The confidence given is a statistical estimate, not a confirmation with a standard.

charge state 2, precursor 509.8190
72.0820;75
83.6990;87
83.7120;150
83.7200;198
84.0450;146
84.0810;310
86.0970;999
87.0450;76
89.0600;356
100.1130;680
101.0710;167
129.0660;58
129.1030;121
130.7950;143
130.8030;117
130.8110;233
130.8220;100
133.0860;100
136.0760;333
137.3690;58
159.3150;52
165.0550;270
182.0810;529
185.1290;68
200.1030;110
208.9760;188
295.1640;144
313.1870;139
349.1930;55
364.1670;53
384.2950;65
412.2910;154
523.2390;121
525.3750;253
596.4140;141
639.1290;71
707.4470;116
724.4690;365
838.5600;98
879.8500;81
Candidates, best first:
- KVAILAQLY	0.99
Elemental formula: C49H83N11O12
Error: +1.2 ppm
Matched intensity: 54%
Cleavages seen: 5 of 8
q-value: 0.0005
Protein match: Coiled-coil domain-containing protein 97 (CCDC97, Q96F63)
Location: 92-100
Observed mass: 1017.623 Da
Order taken from the database: K1-I4
Peak identities: 182.08 y1+, 295.16 y2+, 412.29 b4+, 525.38 b5+, 596.41 b6+, 724.47 b7+, 707.45 b7-NH3+, 384.30 a4+, 185.13 internal AI, 200.10 internal AQ, 313.19 internal LAQ, 72.08 imm V, 84.05 imm Q-NH3, 84.08 imm K-NH3, 86.10 imm L/I, 101.07 imm Q, 136.08 imm Y

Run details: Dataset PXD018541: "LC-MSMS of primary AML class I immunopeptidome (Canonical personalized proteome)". The sample was obtained from Homo sapiens. The sample: material: leukemic blasts; clinical group: acute myeloid leukemia; extract: MHC class I peptides. The peptides were not produced by a protease digestion step. Analysis was carried out on Q Exactive HF.